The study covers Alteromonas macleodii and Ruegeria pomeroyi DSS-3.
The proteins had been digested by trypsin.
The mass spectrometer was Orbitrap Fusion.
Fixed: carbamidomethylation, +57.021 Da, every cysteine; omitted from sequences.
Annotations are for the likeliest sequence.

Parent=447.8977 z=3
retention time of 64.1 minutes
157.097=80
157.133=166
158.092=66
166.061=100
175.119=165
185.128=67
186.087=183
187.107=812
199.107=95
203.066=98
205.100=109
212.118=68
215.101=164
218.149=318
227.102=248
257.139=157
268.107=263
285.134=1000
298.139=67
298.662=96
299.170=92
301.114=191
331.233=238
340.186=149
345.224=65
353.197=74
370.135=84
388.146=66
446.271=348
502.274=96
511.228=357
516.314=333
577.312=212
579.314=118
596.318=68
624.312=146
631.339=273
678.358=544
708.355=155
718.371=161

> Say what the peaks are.
218.149,y2
257.139,a2
285.134,b2
299.170,int. GQI
301.114,int. DGQ
331.233,y3
340.186,int. PEL
388.146,int. SDGQ
511.228,b4
516.314,y5
596.318,a5
624.312,b5
631.339,y6
718.371,y7

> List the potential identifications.
FHPELSDGQIAK
How sure: 99%

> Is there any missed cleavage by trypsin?
There are none.